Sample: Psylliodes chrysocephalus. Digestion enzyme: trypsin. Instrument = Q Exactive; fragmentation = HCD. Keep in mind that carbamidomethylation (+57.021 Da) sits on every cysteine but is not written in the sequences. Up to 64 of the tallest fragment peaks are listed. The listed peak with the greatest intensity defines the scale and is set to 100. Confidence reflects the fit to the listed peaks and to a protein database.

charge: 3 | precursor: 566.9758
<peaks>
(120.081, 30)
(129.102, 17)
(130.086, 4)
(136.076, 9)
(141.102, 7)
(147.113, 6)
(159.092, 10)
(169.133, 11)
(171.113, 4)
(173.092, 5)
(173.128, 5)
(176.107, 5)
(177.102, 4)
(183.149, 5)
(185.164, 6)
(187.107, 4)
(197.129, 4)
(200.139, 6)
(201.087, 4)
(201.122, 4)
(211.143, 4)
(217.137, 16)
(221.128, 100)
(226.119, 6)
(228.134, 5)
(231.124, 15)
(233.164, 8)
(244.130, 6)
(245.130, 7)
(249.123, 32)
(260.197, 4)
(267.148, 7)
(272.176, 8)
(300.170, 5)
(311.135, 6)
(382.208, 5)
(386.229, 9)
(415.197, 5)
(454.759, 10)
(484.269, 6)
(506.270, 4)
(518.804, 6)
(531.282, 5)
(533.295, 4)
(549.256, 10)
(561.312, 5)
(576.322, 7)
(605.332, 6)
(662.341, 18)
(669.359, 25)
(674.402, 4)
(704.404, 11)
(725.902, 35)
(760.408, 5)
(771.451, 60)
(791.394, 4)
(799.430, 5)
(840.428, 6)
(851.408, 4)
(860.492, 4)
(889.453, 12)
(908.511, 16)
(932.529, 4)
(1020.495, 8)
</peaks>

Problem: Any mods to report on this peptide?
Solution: No, none to report.

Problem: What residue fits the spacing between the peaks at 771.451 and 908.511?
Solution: A residue mass of 137.059, that of histidine (H), matches the observed gap of 137.060.

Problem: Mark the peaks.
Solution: 120.081 [imm(F)], 159.092 [imm(W)], 183.149 [int. PI-28], 211.143 [int. PI], 221.128 [a2], 244.130 [int. DK], 245.130 [int. PF], 249.123 [b2], 272.176 [int. LW-28], 300.170 [int. LW], 386.229 [y7^2+], 415.197 [int. LWD], 454.759 [y8^2+], 484.269 [y12^3+], 518.804 [y9^2+], 533.295 [y13^3+], 561.312 [y5], 576.322 [y10^2+], 669.359 [y11^2+], 674.402 [y6], 725.902 [y12^2+], 771.451 [y7], 799.430 [y13^2+], 908.511 [y8]

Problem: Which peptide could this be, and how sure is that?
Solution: TFLWDKHPIRPFAA [99%]